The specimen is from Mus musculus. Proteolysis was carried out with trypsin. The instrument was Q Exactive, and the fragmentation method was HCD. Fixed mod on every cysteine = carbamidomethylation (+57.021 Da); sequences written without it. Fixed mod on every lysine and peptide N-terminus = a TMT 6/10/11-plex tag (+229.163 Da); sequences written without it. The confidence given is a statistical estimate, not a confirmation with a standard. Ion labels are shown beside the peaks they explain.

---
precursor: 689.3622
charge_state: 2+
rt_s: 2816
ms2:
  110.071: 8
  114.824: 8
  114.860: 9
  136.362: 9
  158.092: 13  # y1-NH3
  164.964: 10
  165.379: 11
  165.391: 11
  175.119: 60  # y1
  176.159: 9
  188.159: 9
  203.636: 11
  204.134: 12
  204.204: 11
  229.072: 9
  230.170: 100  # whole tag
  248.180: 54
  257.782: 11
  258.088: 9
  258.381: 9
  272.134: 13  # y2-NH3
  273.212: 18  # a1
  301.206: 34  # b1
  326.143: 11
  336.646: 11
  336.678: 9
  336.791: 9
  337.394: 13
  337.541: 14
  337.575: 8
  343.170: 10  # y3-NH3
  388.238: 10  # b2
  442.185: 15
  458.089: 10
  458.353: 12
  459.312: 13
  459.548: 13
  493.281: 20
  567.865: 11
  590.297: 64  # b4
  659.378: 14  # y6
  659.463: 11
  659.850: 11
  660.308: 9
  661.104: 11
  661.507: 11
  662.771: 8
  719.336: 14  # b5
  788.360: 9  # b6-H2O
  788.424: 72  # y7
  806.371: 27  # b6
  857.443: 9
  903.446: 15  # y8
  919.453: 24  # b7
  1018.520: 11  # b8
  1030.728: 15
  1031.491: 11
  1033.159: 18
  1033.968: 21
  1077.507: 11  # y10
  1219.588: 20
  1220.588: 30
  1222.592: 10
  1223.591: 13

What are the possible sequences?
ASSN[+0.9840]ESLVANR
Estimated probability: 0.99